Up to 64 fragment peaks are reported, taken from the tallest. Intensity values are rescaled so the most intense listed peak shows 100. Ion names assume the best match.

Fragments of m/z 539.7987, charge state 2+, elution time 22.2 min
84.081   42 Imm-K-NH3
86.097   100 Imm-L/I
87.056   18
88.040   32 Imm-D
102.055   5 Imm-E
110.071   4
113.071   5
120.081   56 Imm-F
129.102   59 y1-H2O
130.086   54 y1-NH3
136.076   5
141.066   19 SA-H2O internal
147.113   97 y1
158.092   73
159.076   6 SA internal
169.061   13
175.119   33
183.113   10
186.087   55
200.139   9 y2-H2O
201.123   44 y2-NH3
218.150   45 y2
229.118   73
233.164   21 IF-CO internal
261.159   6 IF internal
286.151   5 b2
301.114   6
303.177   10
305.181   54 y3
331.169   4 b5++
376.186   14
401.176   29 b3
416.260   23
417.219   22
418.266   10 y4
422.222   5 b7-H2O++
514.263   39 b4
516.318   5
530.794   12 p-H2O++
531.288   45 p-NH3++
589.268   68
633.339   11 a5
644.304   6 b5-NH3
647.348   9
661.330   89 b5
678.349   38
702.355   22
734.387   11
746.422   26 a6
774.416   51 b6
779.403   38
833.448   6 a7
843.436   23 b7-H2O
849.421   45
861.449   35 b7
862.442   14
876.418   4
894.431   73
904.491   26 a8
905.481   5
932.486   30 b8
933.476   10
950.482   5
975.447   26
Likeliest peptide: REDIFISAK
Probability correct: 99%
Close rivals: nothing close
Elemental formula: C48H79N13O15; Theoretical neutral mass: 1077.5819 Da; Neutral mass: 1077.583 Da; Stretches of unproven order: R1-E2
Likely interfering peptide: VEFIGDQNR/2 at m/z 539.27, with y1 175.119, b2 229.118, b3 376.186, y3 417.219, y5 589.268, y6 702.355, y7 849.421

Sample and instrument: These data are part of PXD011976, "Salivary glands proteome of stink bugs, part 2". This sample is of Nezara viridula origin. Recorded for this sample: material: salivary glands; sex and stage: mature female; extract: soluble protein extract, trypsin digest. The proteins were cleaved with trypsin. Measurements were performed with Q Exactive Plus as the instrument.